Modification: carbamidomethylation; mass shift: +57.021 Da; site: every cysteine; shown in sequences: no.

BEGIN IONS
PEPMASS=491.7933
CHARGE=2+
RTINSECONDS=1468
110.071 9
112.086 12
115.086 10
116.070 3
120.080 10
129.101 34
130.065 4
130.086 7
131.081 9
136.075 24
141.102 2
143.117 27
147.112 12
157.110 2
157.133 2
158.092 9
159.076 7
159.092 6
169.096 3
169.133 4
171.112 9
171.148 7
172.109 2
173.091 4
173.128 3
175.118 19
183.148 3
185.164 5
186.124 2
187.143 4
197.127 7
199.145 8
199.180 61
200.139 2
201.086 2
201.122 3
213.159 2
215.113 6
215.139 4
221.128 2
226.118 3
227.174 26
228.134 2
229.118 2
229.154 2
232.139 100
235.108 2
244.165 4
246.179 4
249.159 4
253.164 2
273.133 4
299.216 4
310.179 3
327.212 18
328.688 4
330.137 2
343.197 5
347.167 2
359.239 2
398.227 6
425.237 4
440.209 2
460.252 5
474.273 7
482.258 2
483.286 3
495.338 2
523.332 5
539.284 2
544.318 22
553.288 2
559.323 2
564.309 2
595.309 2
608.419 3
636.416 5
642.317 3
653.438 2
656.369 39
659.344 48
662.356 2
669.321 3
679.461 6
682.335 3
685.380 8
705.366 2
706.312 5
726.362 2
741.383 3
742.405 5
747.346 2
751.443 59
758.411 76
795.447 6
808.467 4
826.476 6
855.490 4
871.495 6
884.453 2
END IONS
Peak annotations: 175.118: y1+ | 232.139: y2+ | 347.167: y3+ | 460.252: y4+ | 559.323: y5+ | 656.369: y6+ | 328.688: y6++ | 171.112: b2+ | 327.212: b3+ | 523.332: b5+ | 636.416: b6+ | 751.443: b7+ | 808.467: b8+ | 158.092: y1-NH3+ | 215.113: y2-NH3+ | 330.137: y3-NH3+ | 795.447: y7-NH3+ | 398.227: y7-NH3++ | 253.164: b5-H2O++ | 143.117: a2+ | 299.216: a3+ | 495.338: a5+ | 608.419: a6+ | 425.237: int. PVID | 482.258: int. PVIDG | 112.086: imm R-NH3
Possible sequences: {"GIRPVIDGR": 0.99}
Modifications: none
Theoretical neutral mass: 981.5720 Da
Intensity explained: 39%
Bonds covered: 7 of 8
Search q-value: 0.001
Order taken from the database: G1-I2

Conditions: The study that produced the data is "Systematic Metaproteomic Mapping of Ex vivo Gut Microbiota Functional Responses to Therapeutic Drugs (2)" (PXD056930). Conditions of this sample: organism: human gut metagenome; material: feces (ex vivo cultured gut microbiota). Enzyme: trypsin. Fragment spectra were generated by HCD and measured on Orbitrap Exploris 480.